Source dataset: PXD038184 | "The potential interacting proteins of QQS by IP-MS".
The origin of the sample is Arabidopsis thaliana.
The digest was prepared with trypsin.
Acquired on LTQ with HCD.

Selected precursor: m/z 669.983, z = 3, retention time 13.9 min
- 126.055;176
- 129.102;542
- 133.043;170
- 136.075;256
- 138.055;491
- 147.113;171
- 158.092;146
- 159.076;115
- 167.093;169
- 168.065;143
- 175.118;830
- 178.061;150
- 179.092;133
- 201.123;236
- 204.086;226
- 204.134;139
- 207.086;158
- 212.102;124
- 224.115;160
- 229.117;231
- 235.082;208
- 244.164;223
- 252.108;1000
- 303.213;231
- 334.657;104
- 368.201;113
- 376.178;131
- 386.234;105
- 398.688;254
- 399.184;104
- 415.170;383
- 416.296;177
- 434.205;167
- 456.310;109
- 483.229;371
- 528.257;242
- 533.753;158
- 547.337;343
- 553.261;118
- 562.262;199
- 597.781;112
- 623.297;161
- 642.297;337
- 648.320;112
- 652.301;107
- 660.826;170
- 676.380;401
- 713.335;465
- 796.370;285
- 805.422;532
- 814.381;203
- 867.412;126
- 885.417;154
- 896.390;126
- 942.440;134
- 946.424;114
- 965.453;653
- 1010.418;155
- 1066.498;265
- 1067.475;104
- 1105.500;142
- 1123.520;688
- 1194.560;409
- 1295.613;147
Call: [Carbamidomethyl]-GHYLNATAGTC[Carbamidomethyl]EEMIKR
Assignment confidence: 0.30
Other contenders: [Carbamidomethyl]-GHYLNATAGTC[Carbamidomethyl]EEMLKR 0.30; GH[Carbamidomethyl]YLNATAGTC[Carbamidomethyl]EEMIKR 0.10
Measured neutral mass: 2006.927 Da
Identified fragments (best match):
immonium C(cam) 133.043
immonium Y 136.075
y1-NH3 158.092
int GT 159.076
y1 175.118
a2 224.115
b2 252.108
y2 303.213
b7-H2O²⁺ 398.688
b7-NH3²⁺ 399.184
b3 415.170
y3 416.296
b8-H2O²⁺ 434.205
y7²⁺ 483.229
b4 528.257
y8²⁺ 533.753
y4 547.337
y9-H2O²⁺ 553.261
y9²⁺ 562.262
y10²⁺ 597.781
b5 642.297
y5 676.380
b6 713.335
b7-H2O 796.370
y6 805.422
b7 814.381
b8-H2O 867.412
b8 885.417
b9 942.440
y7 965.453
y8 1066.498
y9-H2O 1105.500
y9 1123.520
y10 1194.560
y11 1295.613